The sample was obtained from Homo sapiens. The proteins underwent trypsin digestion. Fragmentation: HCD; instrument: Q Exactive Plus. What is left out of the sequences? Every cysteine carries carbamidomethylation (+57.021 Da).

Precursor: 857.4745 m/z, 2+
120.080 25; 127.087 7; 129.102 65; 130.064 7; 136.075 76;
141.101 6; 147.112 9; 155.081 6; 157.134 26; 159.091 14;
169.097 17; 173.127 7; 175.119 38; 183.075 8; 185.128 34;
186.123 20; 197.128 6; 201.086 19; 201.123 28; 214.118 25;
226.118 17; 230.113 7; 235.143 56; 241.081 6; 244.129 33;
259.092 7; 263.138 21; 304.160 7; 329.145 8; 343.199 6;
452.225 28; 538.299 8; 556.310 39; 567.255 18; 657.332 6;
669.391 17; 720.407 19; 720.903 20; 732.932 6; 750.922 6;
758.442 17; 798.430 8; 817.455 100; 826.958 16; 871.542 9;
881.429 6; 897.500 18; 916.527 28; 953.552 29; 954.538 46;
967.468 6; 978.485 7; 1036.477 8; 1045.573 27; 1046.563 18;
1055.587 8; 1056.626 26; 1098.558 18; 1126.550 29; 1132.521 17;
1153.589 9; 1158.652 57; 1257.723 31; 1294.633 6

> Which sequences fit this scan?
NVDKVLEVPPVVYSR - high

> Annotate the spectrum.
136.075 (immonium Y), 175.119 (y1), 186.123 (a2), 214.118 (b2), 329.145 (b3), 343.199 (int VDK), 538.299 (b5-H2O), 556.310 (b5), 669.391 (b6), 720.407 (y6), 750.922 (y13++), 798.430 (b7), 817.455 (y7), 897.500 (b8), 916.527 (y8), 1045.573 (y9), 1158.652 (y10), 1257.723 (y11)

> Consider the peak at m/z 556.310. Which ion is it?
The peak at m/z 556.310 belongs to b5, i.e. the first 5 residues (NVDKV), charge 1+.

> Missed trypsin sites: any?
Yes, 1: after K4.